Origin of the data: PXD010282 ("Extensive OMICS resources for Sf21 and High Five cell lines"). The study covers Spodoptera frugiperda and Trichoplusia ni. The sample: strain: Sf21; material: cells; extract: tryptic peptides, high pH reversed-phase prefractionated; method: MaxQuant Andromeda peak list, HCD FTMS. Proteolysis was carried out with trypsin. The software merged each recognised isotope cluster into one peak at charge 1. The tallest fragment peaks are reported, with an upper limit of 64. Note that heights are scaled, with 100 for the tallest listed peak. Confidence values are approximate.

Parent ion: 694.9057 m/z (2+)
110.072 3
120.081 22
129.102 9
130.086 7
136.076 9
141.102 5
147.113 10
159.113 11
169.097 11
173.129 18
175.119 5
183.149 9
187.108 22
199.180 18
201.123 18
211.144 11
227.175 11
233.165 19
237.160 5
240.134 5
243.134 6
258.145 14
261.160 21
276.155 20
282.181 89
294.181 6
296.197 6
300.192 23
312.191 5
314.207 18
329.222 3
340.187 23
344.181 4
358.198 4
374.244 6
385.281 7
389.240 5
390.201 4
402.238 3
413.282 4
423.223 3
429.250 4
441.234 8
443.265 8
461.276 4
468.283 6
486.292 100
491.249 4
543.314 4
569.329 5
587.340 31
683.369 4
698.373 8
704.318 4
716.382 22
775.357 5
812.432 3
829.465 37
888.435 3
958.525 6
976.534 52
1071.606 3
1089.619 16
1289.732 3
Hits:
1) VSLLFLETPLEK [99%]
Mods: none
Chemical formula: C66H109N13O19
Monoisotopic mass: 1387.7963 Da
Error: +0.4 ppm
Order not shown by the fragments: none
Fragment annotation: y4 486.292; b3-H2O 282.181; y8 976.534; y7 829.465; y5 587.340; b3 300.192; int. PLE 340.187; b2 187.108; y6 716.382; immonium F 120.081; int. LF 261.160; y2 276.155; int. LF-CO 233.165; int. SL-CO 173.129; int. SLL 314.207; int. LL-CO 199.180; int. SL 201.123; y9 1089.619; y2-H2O 258.145; int. PL 211.144; int. LL 227.175; b2-H2O 169.097; a2 159.113; y1 147.113; int. PL-CO 183.149; y1-H2O 129.102; y6-H2O 698.373; int. LETP 441.234; y1-NH3 130.086; int. SLL-H2O 296.197; int. LE 243.134; y8-H2O 958.525; int. TPL-H2O 294.181; int. LLF 374.244; y4-H2O 468.283; y3 389.240; int. TPL 312.191; y5-H2O 569.329; int. SLLF 461.276; int. FLE 390.201; int. LET 344.181; int. FLET 491.249; y9-H2O 1071.606; y11 1289.732; y7-NH3 812.432